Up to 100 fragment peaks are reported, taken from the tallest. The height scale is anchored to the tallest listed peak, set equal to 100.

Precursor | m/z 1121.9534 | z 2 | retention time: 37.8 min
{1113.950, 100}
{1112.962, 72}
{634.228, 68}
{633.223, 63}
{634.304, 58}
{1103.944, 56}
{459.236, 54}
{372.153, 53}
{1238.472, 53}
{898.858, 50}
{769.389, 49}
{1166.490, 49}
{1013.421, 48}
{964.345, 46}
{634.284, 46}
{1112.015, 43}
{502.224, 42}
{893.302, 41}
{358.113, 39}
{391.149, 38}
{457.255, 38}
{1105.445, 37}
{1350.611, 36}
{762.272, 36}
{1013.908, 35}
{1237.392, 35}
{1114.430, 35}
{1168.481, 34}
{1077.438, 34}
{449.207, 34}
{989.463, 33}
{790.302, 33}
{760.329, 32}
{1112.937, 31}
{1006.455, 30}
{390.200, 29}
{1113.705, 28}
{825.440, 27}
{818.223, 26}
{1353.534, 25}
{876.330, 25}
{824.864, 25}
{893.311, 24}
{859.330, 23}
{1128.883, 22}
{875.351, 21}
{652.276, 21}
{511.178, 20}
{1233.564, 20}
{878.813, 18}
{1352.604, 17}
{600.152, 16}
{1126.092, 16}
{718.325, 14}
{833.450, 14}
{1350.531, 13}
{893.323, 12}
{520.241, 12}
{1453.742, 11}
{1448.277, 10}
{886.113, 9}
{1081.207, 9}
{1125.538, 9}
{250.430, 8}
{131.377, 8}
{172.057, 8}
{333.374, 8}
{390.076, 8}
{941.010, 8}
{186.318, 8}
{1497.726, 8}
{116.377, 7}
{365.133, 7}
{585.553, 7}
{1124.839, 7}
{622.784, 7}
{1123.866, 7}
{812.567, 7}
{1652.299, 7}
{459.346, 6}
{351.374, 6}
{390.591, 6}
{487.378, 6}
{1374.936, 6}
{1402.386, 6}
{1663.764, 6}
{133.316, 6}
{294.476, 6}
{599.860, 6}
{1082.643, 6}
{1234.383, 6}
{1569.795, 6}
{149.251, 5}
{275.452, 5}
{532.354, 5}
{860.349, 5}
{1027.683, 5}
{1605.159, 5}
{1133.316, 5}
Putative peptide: AFTEANDGSLC(cam)LAMEY(ph)GGEK (0.99)
Molecular formula: C91H140N23O37PS2
Precursor error: -1.7 ppm
Protein's organism: Homo sapiens
Precursor neutral mass: 2241.892 Da
Assignments: y4 = 390.200, b4 = 449.207, b5-H2O = 502.224, b5 = 520.241, y5 = 633.223, b6 = 634.284, y6 = 762.272, b9-H2O = 875.351, b9-NH3 = 876.330, y7 = 893.311, y8 = 964.345, b10 = 1006.455, y9 = 1077.438, precursor-H2O 2+ = 1112.962, b11 = 1166.490, y11 = 1350.531, b13 = 1350.611

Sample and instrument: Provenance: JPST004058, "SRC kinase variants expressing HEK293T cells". Sample: Homo sapiens. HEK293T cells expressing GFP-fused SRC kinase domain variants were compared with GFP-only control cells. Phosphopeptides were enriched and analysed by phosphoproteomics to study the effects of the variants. For digestion, trypsin was used.